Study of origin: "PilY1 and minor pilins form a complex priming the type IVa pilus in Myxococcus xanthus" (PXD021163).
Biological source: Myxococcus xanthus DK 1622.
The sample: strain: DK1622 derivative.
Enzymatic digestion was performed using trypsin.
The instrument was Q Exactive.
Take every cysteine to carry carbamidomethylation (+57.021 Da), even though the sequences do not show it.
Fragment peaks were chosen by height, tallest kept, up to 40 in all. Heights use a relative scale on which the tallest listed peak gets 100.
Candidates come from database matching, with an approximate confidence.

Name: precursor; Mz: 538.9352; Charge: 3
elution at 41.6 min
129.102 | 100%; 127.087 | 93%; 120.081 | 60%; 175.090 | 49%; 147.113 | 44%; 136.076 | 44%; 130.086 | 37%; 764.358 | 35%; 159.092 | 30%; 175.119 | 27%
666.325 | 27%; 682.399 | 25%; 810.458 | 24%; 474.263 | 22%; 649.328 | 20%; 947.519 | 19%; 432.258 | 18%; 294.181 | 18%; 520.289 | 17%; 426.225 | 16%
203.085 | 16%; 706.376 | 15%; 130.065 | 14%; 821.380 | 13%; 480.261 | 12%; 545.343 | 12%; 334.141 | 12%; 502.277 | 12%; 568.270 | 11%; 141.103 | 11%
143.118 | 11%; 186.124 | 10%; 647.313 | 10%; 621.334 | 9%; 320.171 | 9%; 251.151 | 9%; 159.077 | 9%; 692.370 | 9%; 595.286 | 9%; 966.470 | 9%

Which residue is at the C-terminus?
That is lysine (K).

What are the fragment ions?
- 147.113: y1
- 294.181: y2
- 480.261: y3
- 595.286: y4
- 666.325: y5
- 426.225: y7++
- 966.470: y8
- 320.171: b2
- 520.289: b4
- 649.328: b5
- 764.358: b6
- 821.380: b7
- 568.270: b10++
- 129.102: y1-H2O
- 130.086: y1-NH3
- 502.277: b4-H2O
- 621.334: a5
- 186.124: GK internal
- 120.081: imm. F
- 136.076: imm. Y
- 159.092: imm. W

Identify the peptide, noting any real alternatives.
1. RYLSEN(+0.98)GKADWFK (99%)

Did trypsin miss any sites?
Yes; the enzyme missed 2, after R1 and K8.

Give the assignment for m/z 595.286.
Peak m/z 595.286 -> y4: the last 4 residues (DWFK), charge 1+.

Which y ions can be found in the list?
y1, y2, y3, y4, y5, y7 and y8.

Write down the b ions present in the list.
b2, b4, b5, b6, b7 and b10.